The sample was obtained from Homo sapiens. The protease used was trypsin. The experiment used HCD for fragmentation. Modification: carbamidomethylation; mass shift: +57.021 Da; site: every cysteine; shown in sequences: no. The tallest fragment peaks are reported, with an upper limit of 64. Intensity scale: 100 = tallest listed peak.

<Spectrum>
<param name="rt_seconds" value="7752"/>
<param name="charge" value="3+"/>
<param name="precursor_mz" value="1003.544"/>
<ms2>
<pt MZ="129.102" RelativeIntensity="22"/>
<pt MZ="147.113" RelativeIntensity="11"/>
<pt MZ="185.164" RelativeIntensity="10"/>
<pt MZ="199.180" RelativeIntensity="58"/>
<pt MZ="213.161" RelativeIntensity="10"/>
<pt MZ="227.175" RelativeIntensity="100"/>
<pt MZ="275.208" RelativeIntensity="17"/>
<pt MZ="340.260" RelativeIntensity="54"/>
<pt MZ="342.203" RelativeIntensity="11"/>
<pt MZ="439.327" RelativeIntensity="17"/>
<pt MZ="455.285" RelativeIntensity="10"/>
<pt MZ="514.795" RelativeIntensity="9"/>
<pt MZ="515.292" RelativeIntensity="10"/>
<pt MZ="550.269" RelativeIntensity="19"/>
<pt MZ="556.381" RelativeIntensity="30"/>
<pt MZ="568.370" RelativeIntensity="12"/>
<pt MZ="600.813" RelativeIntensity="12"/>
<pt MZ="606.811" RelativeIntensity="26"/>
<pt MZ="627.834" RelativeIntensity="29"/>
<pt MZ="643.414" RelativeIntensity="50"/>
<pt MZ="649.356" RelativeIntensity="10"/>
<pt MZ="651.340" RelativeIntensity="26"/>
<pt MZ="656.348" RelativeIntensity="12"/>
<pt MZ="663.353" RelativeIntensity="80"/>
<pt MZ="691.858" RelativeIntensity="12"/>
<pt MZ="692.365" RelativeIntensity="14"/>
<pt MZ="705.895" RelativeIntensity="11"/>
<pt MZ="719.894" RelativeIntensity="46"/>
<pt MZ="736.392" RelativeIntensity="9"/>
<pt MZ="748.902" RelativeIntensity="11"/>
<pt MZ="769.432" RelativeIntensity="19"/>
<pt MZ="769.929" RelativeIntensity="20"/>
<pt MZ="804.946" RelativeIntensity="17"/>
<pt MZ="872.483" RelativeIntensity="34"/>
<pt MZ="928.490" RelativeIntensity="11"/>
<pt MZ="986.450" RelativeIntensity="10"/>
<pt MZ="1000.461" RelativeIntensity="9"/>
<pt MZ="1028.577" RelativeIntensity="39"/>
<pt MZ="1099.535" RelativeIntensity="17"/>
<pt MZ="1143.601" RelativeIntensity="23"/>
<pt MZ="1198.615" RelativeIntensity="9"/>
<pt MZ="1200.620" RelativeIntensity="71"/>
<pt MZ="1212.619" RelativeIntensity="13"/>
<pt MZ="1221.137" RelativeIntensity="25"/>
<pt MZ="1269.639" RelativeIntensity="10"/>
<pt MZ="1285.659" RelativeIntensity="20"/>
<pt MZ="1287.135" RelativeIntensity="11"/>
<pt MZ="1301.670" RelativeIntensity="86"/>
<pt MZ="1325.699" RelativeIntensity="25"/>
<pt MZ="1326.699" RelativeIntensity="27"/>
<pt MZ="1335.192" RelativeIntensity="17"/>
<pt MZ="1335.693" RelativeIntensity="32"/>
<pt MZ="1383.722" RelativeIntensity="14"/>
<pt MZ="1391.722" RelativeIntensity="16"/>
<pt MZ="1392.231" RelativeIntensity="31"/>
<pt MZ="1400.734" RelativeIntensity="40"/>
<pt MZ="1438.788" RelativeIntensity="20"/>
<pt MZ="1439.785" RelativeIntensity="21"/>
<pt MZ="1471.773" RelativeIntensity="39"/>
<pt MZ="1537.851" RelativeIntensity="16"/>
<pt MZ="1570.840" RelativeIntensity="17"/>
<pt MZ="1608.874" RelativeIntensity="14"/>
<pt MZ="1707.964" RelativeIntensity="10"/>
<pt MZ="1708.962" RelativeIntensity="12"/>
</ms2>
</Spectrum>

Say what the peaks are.
227.175 -> b2; 1301.670 -> y13; 663.353 -> b12 2+; 1200.620 -> y12; 199.180 -> a2; 340.260 -> b3; 643.414 -> y6; 719.894 -> b13 2+; 1400.734 -> y14; 1471.773 -> y15; 1028.577 -> y10; 872.483 -> y8; 1335.693 -> y26 2+ isotope; 1392.231 -> y27 2+ isotope; 556.381 -> y5; 627.834 -> b11 2+; 1326.699 -> b12 isotope; 651.340 -> y13 2+; 1221.137 -> y24 2+; 1325.699 -> b12; 1143.601 -> y11; 129.102 -> y1-H2O; 1439.785 -> b13 isotope; 1438.788 -> b13; 1285.659 -> y25 2+; 769.929 -> b14 2+ isotope; 769.432 -> b14 2+; 439.327 -> b4; 1335.192 -> y26 2+; 1570.840 -> y16; 804.946 -> b15 2+; 275.208 -> y2; 1537.851 -> b14; 1391.722 -> y27 2+; 1383.722 -> y14-NH3; 1608.874 -> b15; 692.365 -> y14-NH3 2+; 1212.619 -> y24-NH3 2+; 568.370 -> b5; 1708.962 -> b16 isotope; 600.813 -> y12 2+; 342.203 -> int IVE; 147.113 -> y1; 515.292 -> y10 2+ isotope; 213.161 -> int IV; 185.164 -> int IV-CO; 455.285 -> int IIVE; 1707.964 -> b16; 514.795 -> y10 2+; 736.392 -> y15 2+

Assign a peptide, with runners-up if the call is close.
1. LIIVEGCQRQGAIVAVTGDGVNDSPALKK | 0.99

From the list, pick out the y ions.
y1, y2, y5, y6, y8, y10, y11, y12, y13, y14, y15, y16, y24, y25, y26 and y27.

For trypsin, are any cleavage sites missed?
Yes; the enzyme missed 2, after R9 and K28.

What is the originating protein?
Sodium/potassium-transporting ATPase subunit alpha-1 (ATP1A1, P05023), residues 699 to 727 (other genes whose proteins hold it: 2).